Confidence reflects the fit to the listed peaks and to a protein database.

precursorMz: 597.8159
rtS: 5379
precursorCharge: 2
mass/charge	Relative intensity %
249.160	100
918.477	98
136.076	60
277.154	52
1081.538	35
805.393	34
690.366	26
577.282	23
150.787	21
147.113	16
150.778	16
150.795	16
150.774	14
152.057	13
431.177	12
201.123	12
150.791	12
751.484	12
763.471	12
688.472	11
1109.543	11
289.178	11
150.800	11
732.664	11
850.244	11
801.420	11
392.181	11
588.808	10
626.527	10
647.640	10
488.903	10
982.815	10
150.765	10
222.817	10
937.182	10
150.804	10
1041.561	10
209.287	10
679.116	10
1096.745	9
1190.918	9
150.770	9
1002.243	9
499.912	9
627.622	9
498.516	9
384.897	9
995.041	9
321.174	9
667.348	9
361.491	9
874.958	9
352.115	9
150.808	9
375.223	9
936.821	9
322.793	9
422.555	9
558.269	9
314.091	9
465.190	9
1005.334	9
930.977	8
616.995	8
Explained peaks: imm. Y at 136.076; y1 at 147.113; int(IS) at 201.123; a2 at 249.160; b2 at 277.154; y3 at 375.223; int(YLD) at 392.181; int(DISD) at 431.177; y5 at 577.282; precursor-H2O^2 at 588.808; y6 at 690.366; y7 at 805.393; y8 at 918.477; y9 at 1081.538
Call: IYLDISDDIK
Confidence in the match: high
Other contenders: none in contention
Chemical formula: C54H87N11O19; Share of listed intensity explained: 49%; Bond coverage: 7 of 9; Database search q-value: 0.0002; From protein: Phosphoribulokinase, chloroplastic (PRKA, P19824); Location: 174-183; Precursor neutral mass: 1193.617 Da

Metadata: The sample is from Chlamydomonas reinhardtii. Soluble secretome of mating Chlamydomonas reinhardtii gametes (plus and minus mixed) was analysed to find proteases and cleaved extracellular matrix proteins such as pherophorins. Proteins were fractionated by SDS-PAGE gel slices and identified by LC-MS/MS. Runs are replicate secretome preparations without a comparison between conditions. Protein digestion was performed with trypsin. The mass spectrometer used for acquisition was Orbitrap Fusion.